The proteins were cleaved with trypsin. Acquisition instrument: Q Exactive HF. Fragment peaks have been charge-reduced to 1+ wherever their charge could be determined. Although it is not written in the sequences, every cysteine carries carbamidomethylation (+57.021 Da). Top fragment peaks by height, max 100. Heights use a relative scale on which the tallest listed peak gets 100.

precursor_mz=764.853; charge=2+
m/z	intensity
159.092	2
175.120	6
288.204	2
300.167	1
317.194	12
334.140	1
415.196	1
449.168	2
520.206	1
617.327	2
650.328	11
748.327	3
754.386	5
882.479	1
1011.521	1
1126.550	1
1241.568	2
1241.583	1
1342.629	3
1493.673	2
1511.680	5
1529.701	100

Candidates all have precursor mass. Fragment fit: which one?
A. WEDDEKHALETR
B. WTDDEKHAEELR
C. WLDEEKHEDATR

B, that is, WTDDEKHAEELR.

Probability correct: 0.99
Ions assigned:
* 175.120 = y1 +R
* 288.204 = y2 +L
* 617.327 = y5 +AEE
* 754.386 = y6 +H
* 882.479 = y7 +K
* 1011.521 = y8 +E
* 1126.550 = y9 +D
* 1241.583 = y10 +D
* 1342.629 = y11 +T
* 159.092 = imm. W